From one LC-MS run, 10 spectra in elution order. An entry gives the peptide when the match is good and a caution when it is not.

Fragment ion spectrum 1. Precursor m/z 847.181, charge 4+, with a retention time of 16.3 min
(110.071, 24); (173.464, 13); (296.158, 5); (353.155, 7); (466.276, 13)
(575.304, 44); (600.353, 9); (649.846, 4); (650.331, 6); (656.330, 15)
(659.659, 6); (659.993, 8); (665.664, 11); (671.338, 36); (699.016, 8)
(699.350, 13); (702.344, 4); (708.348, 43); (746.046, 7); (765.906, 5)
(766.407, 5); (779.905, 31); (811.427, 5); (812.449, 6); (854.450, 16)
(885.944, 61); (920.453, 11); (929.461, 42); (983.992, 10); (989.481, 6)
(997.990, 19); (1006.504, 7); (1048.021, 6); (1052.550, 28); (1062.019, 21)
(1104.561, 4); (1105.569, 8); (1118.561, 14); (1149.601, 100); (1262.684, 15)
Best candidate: (tmt)-QLEQRPESTPYPDSHQLPPTPYQPPPR at M+1 - 90%
Molecular formula: C149[13C]4H231N40[15N]O46 | Backbone bonds with an ion: 11 of 26
Fragment matches: immonium H 110.071, int. PPT 296.158, int. SHQ 353.155, y4 466.276, y10^2+ 575.304, b3 600.353, b9^2+ 649.846, b15^3+ 665.664, b16^3+ 708.348, b17^3+ 746.046, b11^2+ 779.905, y7 854.450, b13^2+ 885.944, b14-H2O^2+ 920.453, b14^2+ 929.461, b15-NH3^2+ 989.481, b15^2+ 997.990, y9 1052.550, b16^2+ 1062.019, b17^2+ 1118.561, y10 1149.601, y11 1262.684

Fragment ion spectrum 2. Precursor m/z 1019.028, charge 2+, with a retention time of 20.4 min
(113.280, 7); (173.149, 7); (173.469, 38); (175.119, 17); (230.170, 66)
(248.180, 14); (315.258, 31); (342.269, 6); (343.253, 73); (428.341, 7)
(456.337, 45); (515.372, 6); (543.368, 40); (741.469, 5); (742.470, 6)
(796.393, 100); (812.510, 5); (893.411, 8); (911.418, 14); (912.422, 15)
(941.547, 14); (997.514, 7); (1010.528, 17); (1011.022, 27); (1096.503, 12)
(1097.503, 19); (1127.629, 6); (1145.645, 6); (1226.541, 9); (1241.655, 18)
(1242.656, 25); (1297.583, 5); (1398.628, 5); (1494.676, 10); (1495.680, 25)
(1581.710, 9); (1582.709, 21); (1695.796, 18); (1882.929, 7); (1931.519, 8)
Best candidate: (tmt)-IISPTAEGQN(deam)GFSATSAR - 99%
Molecular formula: C84[13C]4H142N23[15N]O31 | Backbone bonds with an ion: 9 of 17
Fragment matches: y1 175.119, cleaved tag 230.170, a1 315.258, b1 343.253, a2 428.341, b2 456.337, a3 515.372, b3 543.368, b5 741.469, y8 796.393, b6 812.510, y9-H2O 893.411, y9 911.418, y9 iso1 912.422, b7 941.547, y11 1096.503, b10 1241.655, b10 iso1 1242.656, y15 1494.676, y16 1581.710

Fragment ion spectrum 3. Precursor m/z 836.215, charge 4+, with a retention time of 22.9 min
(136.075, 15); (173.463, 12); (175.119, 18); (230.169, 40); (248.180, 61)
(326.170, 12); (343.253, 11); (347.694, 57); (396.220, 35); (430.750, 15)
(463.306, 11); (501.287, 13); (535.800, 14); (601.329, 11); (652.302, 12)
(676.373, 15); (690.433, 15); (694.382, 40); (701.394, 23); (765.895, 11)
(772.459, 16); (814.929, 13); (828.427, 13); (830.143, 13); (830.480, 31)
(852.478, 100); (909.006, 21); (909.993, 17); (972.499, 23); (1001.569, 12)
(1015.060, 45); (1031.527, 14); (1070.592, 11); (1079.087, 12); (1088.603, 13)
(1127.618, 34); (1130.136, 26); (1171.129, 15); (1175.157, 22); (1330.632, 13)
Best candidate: (tmt)-VH(cam)GGGPPISPGAPLDPVYK(tmt)EENVEVLR - 35%
Fragment matches: immonium Y 136.075, y1 175.119, cleaved tag 230.169, int. PLD 326.170, b5^2+ 347.694, b6^2+ 396.220, b8^2+ 501.287, b9-H2O^2+ 535.800, b5-H2O 676.373, b5 694.382, y12^2+ 852.478, y13^2+ 909.993, b8 1001.569, y15^2+ 1015.060, b9-H2O 1070.592, y17^2+ 1079.087, b9 1088.603, y18^2+ 1127.618, y19^2+ 1171.129

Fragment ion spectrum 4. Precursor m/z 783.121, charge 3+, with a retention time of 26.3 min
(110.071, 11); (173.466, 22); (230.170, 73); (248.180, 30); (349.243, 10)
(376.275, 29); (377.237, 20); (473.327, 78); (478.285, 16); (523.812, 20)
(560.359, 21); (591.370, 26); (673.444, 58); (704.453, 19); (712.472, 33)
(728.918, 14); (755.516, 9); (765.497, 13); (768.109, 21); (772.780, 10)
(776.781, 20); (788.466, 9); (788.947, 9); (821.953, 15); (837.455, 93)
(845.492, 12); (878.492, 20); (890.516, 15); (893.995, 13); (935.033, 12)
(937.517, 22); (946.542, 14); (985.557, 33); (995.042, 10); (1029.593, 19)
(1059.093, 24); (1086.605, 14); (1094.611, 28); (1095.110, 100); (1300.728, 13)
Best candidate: (tmt)-FTIIGERPSGLTGDLSPK(tmt) at M+1 - 99%
Molecular formula: C100[13C]8H178N24[15N]2O31 | Backbone bonds with an ion: 13 of 17
Fragment matches: cleaved tag 230.170, a1 349.243, y1 376.275, b1 377.237, y2 473.327, b2 478.285, b7^2+ 523.812, y3 560.359, b3 591.370, y4 673.444, b4 704.453, y12^2+ 728.918, prec-H2O^3+ 776.781, y5 788.466, y14^2+ 821.953, b14^2+ 837.455, y6 845.492, y15^2+ 878.492, b6 890.516, b15^2+ 893.995, y16^2+ 935.033, b16^2+ 937.517, y7 946.542, y17^2+ 985.557, b7-NH3 1029.593, y11 1300.728

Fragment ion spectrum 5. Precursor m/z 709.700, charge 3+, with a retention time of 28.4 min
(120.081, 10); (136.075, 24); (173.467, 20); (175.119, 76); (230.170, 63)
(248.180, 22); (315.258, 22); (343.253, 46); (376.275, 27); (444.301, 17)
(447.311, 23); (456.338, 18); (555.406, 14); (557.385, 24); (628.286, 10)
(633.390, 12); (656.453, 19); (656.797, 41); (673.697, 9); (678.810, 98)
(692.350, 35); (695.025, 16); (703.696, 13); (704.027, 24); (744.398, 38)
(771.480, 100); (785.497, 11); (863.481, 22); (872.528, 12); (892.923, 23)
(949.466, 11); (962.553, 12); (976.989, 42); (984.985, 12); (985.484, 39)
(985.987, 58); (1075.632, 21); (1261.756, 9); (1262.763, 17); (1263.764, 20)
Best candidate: (tmt)-LTIVDTPGYGDLINNDR and a sodium ion in place of a proton (+21.982 Da), position not fixed by the fragments - 90%
Fragment matches: immonium Y 136.075, y1 175.119, cleaved tag 230.170, a1 315.258, b1 343.253, b2 444.301, b3 557.385, y11^2+ 628.286, b4 656.453, y12^2+ 678.810, prec-H2O^3+ 703.696, prec-NH3^3+ 704.027, y6 744.398, b5 771.480, b6 872.528, y16^2+ 892.923

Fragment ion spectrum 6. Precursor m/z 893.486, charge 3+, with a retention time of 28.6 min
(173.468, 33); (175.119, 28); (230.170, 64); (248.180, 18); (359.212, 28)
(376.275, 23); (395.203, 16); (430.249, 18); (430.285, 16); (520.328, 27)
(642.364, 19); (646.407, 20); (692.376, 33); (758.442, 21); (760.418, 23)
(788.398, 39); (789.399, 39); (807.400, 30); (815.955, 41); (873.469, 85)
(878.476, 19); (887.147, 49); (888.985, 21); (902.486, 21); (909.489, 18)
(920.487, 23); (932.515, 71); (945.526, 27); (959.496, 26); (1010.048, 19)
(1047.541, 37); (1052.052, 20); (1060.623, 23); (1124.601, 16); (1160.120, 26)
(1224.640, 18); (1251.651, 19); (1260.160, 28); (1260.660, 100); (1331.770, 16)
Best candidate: (tmt)-EATQELSAVK(tmt)DDATQGLSSLR at M+1 - 99%
Molecular formula: C107[13C]8H195N29[15N]2O41 | Backbone bonds with an ion: 10 of 20
Fragment matches: y1 175.119, cleaved tag 230.170, b1 359.212, b2 430.249, b10^2+ 758.442, b5 788.398, b5 iso1 789.399, b11^2+ 815.955, b12^2+ 873.469, prec-H2O^3+ 887.147, y15^2+ 888.985, y9 932.515, y16^2+ 945.526, y17^2+ 1010.048, y10 1047.541, b16^2+ 1052.052, y19^2+ 1124.601, y20^2+ 1160.120

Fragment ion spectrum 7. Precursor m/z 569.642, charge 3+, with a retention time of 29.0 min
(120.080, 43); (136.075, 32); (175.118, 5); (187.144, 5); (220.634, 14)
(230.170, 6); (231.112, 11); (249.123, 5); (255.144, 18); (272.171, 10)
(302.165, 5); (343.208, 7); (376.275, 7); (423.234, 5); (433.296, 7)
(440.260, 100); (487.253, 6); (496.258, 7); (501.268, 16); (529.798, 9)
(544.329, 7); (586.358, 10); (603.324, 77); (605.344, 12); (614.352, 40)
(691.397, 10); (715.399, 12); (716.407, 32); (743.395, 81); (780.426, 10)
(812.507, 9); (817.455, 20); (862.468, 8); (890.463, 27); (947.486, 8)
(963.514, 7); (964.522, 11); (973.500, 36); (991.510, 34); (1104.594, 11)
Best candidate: (tmt)-SINFFTYGN(deam)GK(tmt) - 60%
Fragment matches: immonium F 120.080, immonium Y 136.075, cleaved tag 230.170, y1 376.275, y2 433.296, b3 544.329, y4 605.344, b4 691.397

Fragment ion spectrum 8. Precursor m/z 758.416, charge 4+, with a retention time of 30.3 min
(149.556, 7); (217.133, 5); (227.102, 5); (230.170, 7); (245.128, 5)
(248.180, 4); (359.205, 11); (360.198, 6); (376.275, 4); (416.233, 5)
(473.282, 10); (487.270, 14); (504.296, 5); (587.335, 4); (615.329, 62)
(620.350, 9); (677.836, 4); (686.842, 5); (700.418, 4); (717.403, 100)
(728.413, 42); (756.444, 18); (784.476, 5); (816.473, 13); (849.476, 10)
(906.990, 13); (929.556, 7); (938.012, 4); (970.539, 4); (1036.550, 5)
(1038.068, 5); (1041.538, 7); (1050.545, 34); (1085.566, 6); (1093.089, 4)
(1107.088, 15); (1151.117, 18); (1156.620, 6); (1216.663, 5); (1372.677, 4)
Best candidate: (tmt)-DAAQIPESLK(tmt)GEN(deam)GTEIVPFLAGGR at M+2 - 90%
Molecular formula: C128[13C]8H220N32[15N]2O43 | Backbone bonds with an ion: 16 of 24
Fragment matches: int. PF-CO 217.133, int. PE 227.102, cleaved tag 230.170, int. PF 245.128, y7^2+ 359.205, y4 360.198, b2 416.233, y5 473.282, b3 487.270, a4 587.335, b4 615.329, y6 620.350, a5 700.418, y7 717.403, b5 728.413, b10^2+ 756.444, int. PESLK(tmt) 784.476, y8 816.473, b12^2+ 849.476, b13^2+ 906.990, y9 929.556, y16^2+ 938.012, y18^2+ 1038.068, b8 1041.538, b16^2+ 1050.545, b17^2+ 1107.088, y20^2+ 1151.117, b18^2+ 1156.620, y12 1216.663

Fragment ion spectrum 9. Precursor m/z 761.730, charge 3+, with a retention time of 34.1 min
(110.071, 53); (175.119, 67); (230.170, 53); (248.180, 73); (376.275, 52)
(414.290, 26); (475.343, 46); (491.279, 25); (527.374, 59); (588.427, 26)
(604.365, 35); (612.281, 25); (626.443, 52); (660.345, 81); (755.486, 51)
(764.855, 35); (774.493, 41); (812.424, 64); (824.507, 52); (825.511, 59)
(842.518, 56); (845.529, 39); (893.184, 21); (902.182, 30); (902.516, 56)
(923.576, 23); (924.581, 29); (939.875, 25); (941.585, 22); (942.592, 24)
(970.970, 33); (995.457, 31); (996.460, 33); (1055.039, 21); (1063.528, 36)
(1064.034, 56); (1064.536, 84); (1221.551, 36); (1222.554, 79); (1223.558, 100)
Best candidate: (tmt)-LALVESVVPEGYDAWVER and a sodium ion in place of a proton (+21.982 Da), position not fixed by the fragments - 90%
Fragment matches: y1 175.119, cleaved tag 230.170, b2 414.290, b3 527.374, b4 626.443, y5 660.345, b5 755.486, y13^2+ 764.855, b6-H2O 824.507, b6 842.518, b7-H2O 923.576, b7 941.585, b7 iso1 942.592, y17^2+ 970.970, y8 995.457, y8 iso1 996.460

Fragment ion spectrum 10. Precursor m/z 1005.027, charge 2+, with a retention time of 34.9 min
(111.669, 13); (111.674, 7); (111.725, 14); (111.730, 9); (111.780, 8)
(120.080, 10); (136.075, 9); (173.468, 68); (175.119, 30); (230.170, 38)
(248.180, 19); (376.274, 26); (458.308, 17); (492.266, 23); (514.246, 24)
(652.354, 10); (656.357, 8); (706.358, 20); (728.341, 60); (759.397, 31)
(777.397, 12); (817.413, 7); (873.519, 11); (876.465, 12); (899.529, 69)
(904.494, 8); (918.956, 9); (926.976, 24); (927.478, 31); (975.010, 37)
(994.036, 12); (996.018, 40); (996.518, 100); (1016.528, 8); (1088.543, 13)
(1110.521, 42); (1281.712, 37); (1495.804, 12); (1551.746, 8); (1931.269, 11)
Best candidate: no peptide assigned

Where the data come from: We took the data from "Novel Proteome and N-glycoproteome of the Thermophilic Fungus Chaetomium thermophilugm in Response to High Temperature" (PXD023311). The sample was sourced from Thermochaetoides thermophila. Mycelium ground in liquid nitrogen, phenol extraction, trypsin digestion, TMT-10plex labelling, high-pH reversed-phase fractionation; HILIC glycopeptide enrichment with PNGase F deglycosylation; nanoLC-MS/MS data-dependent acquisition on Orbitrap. Proteins were proteolysed with trypsin. Which instrument and fragmentation? Q Exactive Plus and HCD.